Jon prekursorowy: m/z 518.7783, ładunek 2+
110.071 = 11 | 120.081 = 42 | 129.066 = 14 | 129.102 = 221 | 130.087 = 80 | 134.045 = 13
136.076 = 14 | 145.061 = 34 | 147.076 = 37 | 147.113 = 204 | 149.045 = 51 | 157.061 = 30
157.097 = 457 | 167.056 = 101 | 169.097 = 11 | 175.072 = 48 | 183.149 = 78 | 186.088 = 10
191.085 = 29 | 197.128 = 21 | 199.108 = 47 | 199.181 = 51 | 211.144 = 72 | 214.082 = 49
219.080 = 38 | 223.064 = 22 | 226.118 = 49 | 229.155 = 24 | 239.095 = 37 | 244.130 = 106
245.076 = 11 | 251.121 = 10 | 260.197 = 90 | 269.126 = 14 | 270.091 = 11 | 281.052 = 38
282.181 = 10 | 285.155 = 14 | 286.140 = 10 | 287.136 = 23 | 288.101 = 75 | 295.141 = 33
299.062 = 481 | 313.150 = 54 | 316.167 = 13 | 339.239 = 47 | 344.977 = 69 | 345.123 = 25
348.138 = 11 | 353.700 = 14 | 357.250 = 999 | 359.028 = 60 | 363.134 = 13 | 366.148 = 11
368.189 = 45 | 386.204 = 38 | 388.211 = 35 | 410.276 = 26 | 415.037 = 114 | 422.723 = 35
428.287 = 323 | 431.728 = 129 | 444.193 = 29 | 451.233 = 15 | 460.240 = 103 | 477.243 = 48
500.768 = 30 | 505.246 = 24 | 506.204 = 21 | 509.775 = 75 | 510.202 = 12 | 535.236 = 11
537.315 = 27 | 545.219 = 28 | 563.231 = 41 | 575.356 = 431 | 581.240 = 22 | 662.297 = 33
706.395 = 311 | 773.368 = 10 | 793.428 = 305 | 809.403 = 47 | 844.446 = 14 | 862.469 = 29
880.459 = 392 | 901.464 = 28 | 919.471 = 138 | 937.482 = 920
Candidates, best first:
1) VGSSMFAPLK (very high)
Elemental formula: C47H77N11O13S
Calculated monoisotopic mass: 1035.5423 Da
Error: -0.2 ppm
Protein: Mediator of RNA polymerase II transcription subunit 13-like (MED13L, Q71F56)
Species: Homo sapiens
Precursor neutral mass: 1035.542 Da
Order not shown by the fragments: none
Identified fragments:
m/z 357.250: y3
m/z 937.482: y9
m/z 157.097: b2
m/z 575.356: y5
m/z 880.459: y8
m/z 428.287: y4
m/z 706.395: y6
m/z 793.428: y7
m/z 129.102: a2
m/z 147.113: y1
m/z 919.471: y9-H2O
m/z 431.728: y8-H2O(2+)
m/z 244.130: b3
m/z 460.240: y9-H2O(2+)
m/z 260.197: y2
m/z 130.087: y1-NH3
m/z 183.149: int PL-CO
m/z 509.775: p-H2O(2+)
m/z 211.144: int PL
m/z 313.150: b4-H2O
m/z 226.118: b3-H2O
m/z 175.072: int SS
m/z 339.239: y3-H2O
m/z 120.081: imm(F)
m/z 219.080: int SM
m/z 147.076: int SS-CO
m/z 388.211: y7-H2O(2+)
m/z 145.061: int GS
m/z 662.297: b7-H2O
m/z 157.061: int SS-H2O
m/z 444.193: b5-H2O
m/z 191.085: int SM-CO
m/z 410.276: y4-H2O
m/z 353.700: y6(2+)
m/z 363.134: int GSSM
m/z 316.167: int FAP
m/z 366.148: int SMF
m/z 348.138: int SMF-H2O
m/z 169.097: int AP
m/z 282.181: int APL

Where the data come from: Taxonomy: Homo sapiens. How were the ions fragmented? By HCD.